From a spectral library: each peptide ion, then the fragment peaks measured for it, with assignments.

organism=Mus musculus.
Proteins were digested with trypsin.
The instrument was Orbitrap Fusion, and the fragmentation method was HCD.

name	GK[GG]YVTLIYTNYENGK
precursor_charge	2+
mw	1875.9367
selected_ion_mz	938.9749
Product m/z  int  assignment
1577.7888  149  y13
1414.7208  327  y12
1315.6555  779  y11
1298.6354  120  y11-17
1214.6062  363  y10
1101.5188  614  y9
1084.5021  93  y9-17
988.4374  999  y8
971.4071  183  y8-17
970.4369  100  y8-18
889.5090  105  b7
826.3669  102
825.3756  666  y7
808.3499  93  y7-17
776.4266  161  b6
724.3275  302  y6
707.2966  151  y6-17
610.2822  288  y5
562.2949  303  b4
534.3007  123  a4
533.2739  111
505.2750  117  K[GG]YV internal
463.2300  556  b3
447.2203  233  y4
445.2200  130  b3-18
435.2343  114  a3
434.2041  153
429.2104  95  y4-18
406.2067  198  K[GG]Y internal
379.1601  99  YTN internal
364.1870  84  YVT internal
318.1760  289  y3
300.1662  387  b2
283.1396  137  b2-17
271.1398  372
243.1443  112
235.1444  95
204.1345  111  y2
186.1233  93  y2-18
136.0758  102  Imm-Y
END
Confidence: 0.99

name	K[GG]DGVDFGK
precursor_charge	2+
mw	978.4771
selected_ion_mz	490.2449
Product m/z  int  assignment
865.4411  249
776.3574  93  b6
748.3450  47
747.3287  83
737.3469  999  y7
719.3355  148  y7-18
705.3713  43
629.2886  123  b5
622.3197  929  y6
572.2667  158
565.2958  82  y5
563.2776  87
554.2585  46
515.2465  105
514.2634  52  b4
466.2294  326  y4
461.7350  734
452.7294  100
433.2244  259
424.7108  98
387.1501  76  DGVD internal
358.1718  122  b2
351.2025  748  y3
301.1506  337
283.1392  46
272.1245  104  DGV internal
244.1291  178
226.1186  61
204.1342  514  y2
186.1240  98  y2-18
180.1129  42
175.1188  63
173.4799  51
147.1128  262  y1
141.1022  483
130.0863  139  y1-17
129.1022  373  y1-18
120.0808  117  Imm-F
115.0502  103
110.0714  67
END
Confidence: 0.99

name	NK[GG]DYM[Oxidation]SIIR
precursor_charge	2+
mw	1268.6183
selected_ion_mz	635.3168
Product m/z  int  assignment
968.4684  164
967.4707  66
923.4307  72
913.4450  999  y7
895.4307  58  y7-18
869.4040  116
868.4015  92
849.4468  979  y7-64
798.4186  480  y6
773.4230  163
740.3697  87
739.3710  60
734.4203  433  y6-64
583.2905  67
578.2939  210  y8^2
571.3571  222  y5-64
570.2833  59
549.7856  91
546.2936  113  y8-64^2
521.2741  54
488.3199  320  y4
478.2738  66
472.2181  68  b3
401.2858  75  y3
368.1558  121
357.1873  185  b2
340.1603  123  b2-17
312.1673  66
301.1480  120
300.1642  75
288.2028  153  y2
283.1393  103
279.1330  58
271.1389  115
202.0824  58
175.1188  253  y1
149.8497  153
141.1015  73
136.0747  94  Imm-Y
129.1022  128
END
Confidence: 0.99

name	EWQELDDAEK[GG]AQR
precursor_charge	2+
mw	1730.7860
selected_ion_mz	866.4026
Product m/z  int  assignment
1416.6772  190  y11
1399.6417  102  y11-17
1289.5938  218
1288.6119  654  y10
1270.6074  77  y10-18
1179.5374  152
1178.5370  146
1159.5682  723  y9
1064.4796  120
1046.4861  999  y8
1028.4720  70  y8-18
935.4465  90
931.4591  431  y7
817.4193  98
816.4276  329  y6
745.3950  177  y5
710.8392  74
700.3367  71  y11-18^2 isotope
699.8384  69  y11-18^2
616.3530  235  y4
555.2224  136  b4-18
553.2778  128
462.2577  77
444.1866  95  b3
426.1772  197  b3-18
374.2147  189  y3
315.1451  84  WQ internal
298.1175  328  b2-18
297.1184  119
288.1349  195  a2
283.1432  126
270.1235  107
258.1431  66
258.1085  186  QE internal
175.1187  107  y1
173.4707  240
157.0603  103
136.0750  119
120.0805  69
101.0704  126  Imm-Q
END
Confidence: 0.99